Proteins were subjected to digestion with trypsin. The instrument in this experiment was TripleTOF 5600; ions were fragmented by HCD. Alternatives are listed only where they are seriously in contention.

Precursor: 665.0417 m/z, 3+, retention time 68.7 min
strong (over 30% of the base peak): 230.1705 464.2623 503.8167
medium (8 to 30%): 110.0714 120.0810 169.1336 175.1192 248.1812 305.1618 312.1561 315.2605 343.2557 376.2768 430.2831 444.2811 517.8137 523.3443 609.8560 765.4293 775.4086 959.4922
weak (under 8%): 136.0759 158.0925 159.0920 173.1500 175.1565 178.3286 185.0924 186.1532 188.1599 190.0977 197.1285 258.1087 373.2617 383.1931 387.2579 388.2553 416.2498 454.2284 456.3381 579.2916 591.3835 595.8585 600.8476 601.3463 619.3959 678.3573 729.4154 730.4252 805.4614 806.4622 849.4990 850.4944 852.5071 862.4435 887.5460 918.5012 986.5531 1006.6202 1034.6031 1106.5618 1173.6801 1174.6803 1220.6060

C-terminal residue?
It is arginine (R).

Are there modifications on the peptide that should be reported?
Yep: a TMT 6/10/11-plex tag on the N-terminus and a TMT 6/10/11-plex tag on K2.

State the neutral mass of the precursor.
1992.103 Da, obtained as 3 × (m/z − 1.00728).

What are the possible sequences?
[TMT6plex]-WK[TMT6plex]NFPSPVDAAFR
Assignment confidence: high

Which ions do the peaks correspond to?
tag ion 230.1705; y4 464.2623; y1 175.1192; imm F 120.0810; y9 959.4922; b3^2 444.2811; b4^2 517.8137; int(PVD) 312.1561; y7 775.4086; b9^2 765.4293; b6^2 609.8560; y2-17 305.1618; int(PV-28) 169.1336; b2^2 387.2579; y5 579.2916; b1 416.2498; y1-17 158.0925; a1 388.2553; y8 862.4435; b3 887.5460; int(PVDA) 383.1931; y11 1220.6060; int(PVDAA) 454.2284; y10 1106.5618; b6-17^2 601.3463; int(PS) 185.0924; b6-18^2 600.8476; imm W 159.0920; int(PV) 197.1285; int(DAA) 258.1087; y6 678.3573

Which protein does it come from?
Hemopexin (HPX, P02790), residues 90 to 102.

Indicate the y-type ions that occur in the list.
y1, y4, y5, y6, y7, y8, y9, y10 and y11.